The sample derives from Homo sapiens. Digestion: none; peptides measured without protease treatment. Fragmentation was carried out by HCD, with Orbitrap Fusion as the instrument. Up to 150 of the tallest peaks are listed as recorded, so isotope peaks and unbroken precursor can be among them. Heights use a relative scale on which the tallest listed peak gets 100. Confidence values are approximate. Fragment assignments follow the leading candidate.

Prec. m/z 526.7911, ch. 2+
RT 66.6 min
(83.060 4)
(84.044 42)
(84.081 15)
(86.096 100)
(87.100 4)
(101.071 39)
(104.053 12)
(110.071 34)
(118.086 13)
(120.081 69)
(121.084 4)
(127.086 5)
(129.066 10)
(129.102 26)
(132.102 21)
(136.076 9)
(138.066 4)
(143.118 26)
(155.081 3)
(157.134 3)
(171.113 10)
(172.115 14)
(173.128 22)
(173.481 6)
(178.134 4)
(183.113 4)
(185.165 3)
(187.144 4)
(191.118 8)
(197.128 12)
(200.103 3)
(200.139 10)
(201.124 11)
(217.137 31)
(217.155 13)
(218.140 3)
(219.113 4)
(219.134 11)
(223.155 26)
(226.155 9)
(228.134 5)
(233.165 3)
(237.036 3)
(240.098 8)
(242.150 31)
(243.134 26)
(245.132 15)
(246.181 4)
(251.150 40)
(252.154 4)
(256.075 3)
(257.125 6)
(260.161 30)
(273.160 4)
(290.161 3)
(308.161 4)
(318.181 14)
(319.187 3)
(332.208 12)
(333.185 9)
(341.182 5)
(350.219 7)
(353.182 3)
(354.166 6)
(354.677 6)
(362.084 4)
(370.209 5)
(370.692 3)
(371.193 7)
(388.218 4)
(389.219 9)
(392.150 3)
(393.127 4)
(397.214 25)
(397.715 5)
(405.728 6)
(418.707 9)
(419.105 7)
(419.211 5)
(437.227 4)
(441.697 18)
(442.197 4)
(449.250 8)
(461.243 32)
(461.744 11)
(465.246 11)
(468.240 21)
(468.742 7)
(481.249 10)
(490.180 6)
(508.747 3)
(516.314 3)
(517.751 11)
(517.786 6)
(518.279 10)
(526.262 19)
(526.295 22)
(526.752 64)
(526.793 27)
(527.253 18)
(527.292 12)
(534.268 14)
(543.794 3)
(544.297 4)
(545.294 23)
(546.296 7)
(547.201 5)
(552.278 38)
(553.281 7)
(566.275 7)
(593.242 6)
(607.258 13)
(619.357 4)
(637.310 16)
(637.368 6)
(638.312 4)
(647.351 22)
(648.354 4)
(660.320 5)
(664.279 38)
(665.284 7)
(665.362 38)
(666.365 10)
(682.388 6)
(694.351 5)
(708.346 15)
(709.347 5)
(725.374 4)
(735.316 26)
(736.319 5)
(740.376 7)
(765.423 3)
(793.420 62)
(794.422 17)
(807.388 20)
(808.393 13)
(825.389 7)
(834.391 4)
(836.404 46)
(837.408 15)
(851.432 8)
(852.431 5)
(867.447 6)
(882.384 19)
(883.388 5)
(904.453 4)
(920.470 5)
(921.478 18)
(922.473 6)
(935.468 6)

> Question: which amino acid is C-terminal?
Leucine or isoleucine (L/I).

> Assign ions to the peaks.
* 132.102 = y1+
* 260.161 = y2+
* 388.218 = y3+
* 251.150 = b2+
* 350.219 = b3+
* 465.246 = b4+
* 552.278 = b5+
* 665.362 = b6+
* 333.185 = b6++
* 793.420 = b7+
* 397.214 = b7++
* 921.478 = b8+
* 461.243 = b8++
* 242.150 = y2-H2O+
* 243.134 = y2-NH3+
* 370.209 = y3-H2O+
* 371.193 = y3-NH3+
* 332.208 = b3-H2O+
* 534.268 = b5-H2O+
* 647.351 = b6-H2O+
* 904.453 = b8-NH3+
* 223.155 = a2+
* 637.368 = a6+
* 765.423 = a7+
* 517.786 = precursor-H2O++
* 518.279 = precursor-NH3++
* 526.793 = precursor++
* 84.044 = immonium Q-NH3
* 86.096 = immonium L/I
* 101.071 = immonium Q
* 110.071 = immonium H
* 87.100 = immonium L/I 13C
* 252.154 = b2+ 13C
* 397.715 = b7++ 13C
* 461.744 = b8++ 13C
* 527.292 = precursor++ 13C
* 553.281 = b5+ 13C
* 648.354 = b6-H2O+ 13C
* 666.365 = b6+ 13C
* 794.422 = b7+ 13C

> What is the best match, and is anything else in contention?
HLVDSLQQL
How sure: firm, 99%